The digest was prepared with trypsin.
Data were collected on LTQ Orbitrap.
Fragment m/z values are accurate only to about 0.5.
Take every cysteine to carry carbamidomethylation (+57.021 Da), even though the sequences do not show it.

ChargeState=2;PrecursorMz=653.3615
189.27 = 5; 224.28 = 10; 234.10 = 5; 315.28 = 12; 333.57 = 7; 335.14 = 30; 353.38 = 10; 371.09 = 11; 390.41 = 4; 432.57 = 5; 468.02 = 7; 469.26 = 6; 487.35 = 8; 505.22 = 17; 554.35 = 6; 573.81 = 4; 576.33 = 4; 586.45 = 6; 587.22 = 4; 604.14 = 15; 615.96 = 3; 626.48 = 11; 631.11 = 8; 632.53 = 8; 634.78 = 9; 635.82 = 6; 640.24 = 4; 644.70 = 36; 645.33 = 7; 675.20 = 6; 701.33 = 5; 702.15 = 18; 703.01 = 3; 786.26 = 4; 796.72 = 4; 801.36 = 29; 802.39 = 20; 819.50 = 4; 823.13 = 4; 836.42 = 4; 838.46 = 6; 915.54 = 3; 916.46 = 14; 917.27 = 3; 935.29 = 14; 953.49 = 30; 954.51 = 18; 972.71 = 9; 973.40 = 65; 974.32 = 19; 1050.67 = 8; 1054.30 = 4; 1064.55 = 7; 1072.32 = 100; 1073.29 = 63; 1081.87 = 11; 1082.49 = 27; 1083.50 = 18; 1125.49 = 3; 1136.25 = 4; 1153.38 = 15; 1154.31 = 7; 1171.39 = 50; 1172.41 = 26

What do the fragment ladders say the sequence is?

Precursor m/z 653.3615, charge 2+, neutral mass 1304.708 Da.

The y-ion series, read from the C-terminus, with a start of 19.018 (water plus a proton):
y ion 224.28: +205.26 = residues not identified by this step
y ion 353.38: +129.10 = E
y ion 468.02: +114.64 = D
y ion 631.11: +163.09 = Y
y ion 702.15: +71.04 = A
y ion 801.36: +99.21 = V
y ion 916.46: +115.10 = D
y ion 973.40: +56.94 = G
y ion 1072.32: +98.92 = V
y ion 1171.39: +99.07 = V
Step from the last y ion to MH+: 134.33 = residues not identified by this step

The b ladder begins at 1.007 (a proton) and is read from the N-terminus:
b ion 234.10: +233.09 = residues not identified by this step
b ion 505.22: +271.12 = a gap that may be D + R (this step gives no order)
b ion 604.14: +98.92 = V
b ion 675.20: +71.06 = A
b ion 838.46: +163.26 = Y
b ion 953.49: +115.03 = D
b ion 1082.49: +129.00 = E
b ion 1153.38: +70.89 = A
From the final b ion to the whole peptide (MH+ minus water): 134.33 = residues not identified by this step

Result: {134.33}VVGDVAYDEA{134.33}, incomplete where a mass is shown.

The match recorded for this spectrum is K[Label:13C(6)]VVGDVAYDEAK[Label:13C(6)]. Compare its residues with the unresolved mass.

134.33 Da is K[Label:13C(6)], whose residues add up to 134.115.
134.33 Da is K[Label:13C(6)], whose residues add up to 134.115.
The whole peptide comes to 1304.701 Da, against 1304.708 measured.

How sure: 99%
Assignments: 224.28 [y2] | 234.10 [b2] | 315.28 [b3-H2O] | 335.14 [y3-H2O] | 353.38 [y3] | 468.02 [y4] | 505.22 [b5] | 576.33 [a6] | 604.14 [b6] | 631.11 [y5] | 644.70 [prec-H2O++] | 675.20 [b7] | 702.15 [y6] | 703.01 [y6 iso1] | 801.36 [y7] | 838.46 [b8] | 916.46 [y8] | 917.27 [y8 iso1] | 935.29 [b9-H2O] | 953.49 [b9] | 954.51 [b9 iso1] | 973.40 [y9] | 974.32 [y9 iso1] | 1064.55 [b10-H2O] | 1072.32 [y10] | 1073.29 [y10 iso1] | 1082.49 [b10] | 1083.50 [b10 iso1] | 1125.49 [a11] | 1153.38 [b11] | 1154.31 [b11 iso1] | 1171.39 [y11] | 1172.41 [y11 iso1]